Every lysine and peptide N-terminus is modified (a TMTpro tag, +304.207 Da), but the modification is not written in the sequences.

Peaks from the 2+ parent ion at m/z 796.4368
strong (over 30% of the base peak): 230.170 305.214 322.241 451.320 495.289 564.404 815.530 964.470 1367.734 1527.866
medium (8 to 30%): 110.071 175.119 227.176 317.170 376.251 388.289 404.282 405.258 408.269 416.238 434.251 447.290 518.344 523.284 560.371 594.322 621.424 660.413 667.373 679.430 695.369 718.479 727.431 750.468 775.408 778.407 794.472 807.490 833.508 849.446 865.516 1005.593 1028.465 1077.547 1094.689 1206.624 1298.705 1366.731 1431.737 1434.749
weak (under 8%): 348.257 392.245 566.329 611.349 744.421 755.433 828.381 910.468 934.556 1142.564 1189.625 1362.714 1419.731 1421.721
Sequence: W[+31.9898]ATM[+15.9949]ADLK
Conf.: very likely
Modified residues: dioxidation on W1 and oxidation on M4
Formula: C58[13C]14H116N12[15N]4O21S
Precursor error: +1.1 ppm
Matched intensity: 37%
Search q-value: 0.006
From protein: Kinesin-like protein KIF1C (Kif1c, O35071)
Location: 741-748
Organism: Mus musculus
Neutral mass: 1590.859 Da
Order not fixed by the main ion series: none
Fragment assignments:
- 305.214: tag ion
- 451.320: y1
- 495.289: a1
- 523.284: b1
- 564.404: y2
- 566.329: a2
- 594.322: b2
- 667.373: a3
- 679.430: y3
- 695.369: b3
- 750.468: y4
- 778.407: b4-CH4SO
- 833.508: y5-CH4SO
- 849.446: b5-CH4SO
- 934.556: y6-CH4SO
- 964.470: b6-CH4SO
- 1005.593: y7-CH4SO
- 1028.465: b6
- 1077.547: b7-CH4SO

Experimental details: This one is from Mus musculus. The sample: strain: C57BL/6J; genotype: wild type; mixed in run: ages 6, 15, 24 and 30 months. The proteins underwent trypsin digestion. MS used: Orbitrap Fusion Lumos.